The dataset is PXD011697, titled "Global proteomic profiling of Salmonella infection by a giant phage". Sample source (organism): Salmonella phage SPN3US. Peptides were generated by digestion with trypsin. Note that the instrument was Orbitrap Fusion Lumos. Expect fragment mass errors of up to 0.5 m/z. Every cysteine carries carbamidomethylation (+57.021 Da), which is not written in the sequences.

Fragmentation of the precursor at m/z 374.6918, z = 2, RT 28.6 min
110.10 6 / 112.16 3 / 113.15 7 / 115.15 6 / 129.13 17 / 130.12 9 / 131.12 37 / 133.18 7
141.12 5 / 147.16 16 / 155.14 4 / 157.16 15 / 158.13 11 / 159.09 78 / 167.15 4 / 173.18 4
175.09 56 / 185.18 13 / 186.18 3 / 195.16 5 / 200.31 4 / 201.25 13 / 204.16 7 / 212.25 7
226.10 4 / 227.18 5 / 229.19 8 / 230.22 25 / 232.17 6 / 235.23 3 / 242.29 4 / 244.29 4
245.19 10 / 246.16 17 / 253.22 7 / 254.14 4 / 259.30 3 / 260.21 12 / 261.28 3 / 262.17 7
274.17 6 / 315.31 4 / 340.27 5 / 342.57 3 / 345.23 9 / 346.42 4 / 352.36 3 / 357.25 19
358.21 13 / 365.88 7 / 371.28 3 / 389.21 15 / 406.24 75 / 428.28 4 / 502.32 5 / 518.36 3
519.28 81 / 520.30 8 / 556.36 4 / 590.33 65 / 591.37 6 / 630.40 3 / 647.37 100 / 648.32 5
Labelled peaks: 647.37 = y6, 519.28 = y4, 159.09 = b2, 406.24 = y3, 590.33 = y5, 175.09 = y1, 131.12 = a2, 230.22 = b3, 246.16 = y2, 389.21 = y3-NH3, 157.16 = y1-H2O, 260.21 = y4++, 229.19 = y2-NH3, 520.30 = y4 isotope, 591.37 = y5 isotope, 141.12 = b2-H2O, 648.32 = y6 isotope, 556.36 = b6-H2O
Candidate: TGALCAR (99%)
Modifications: only the fixed ones; Precursor error: -0.9 ppm; Intensity explained: 67%; Backbone bonds with an ion: 6 of 6; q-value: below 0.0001; Order not fixed by the main ion series: none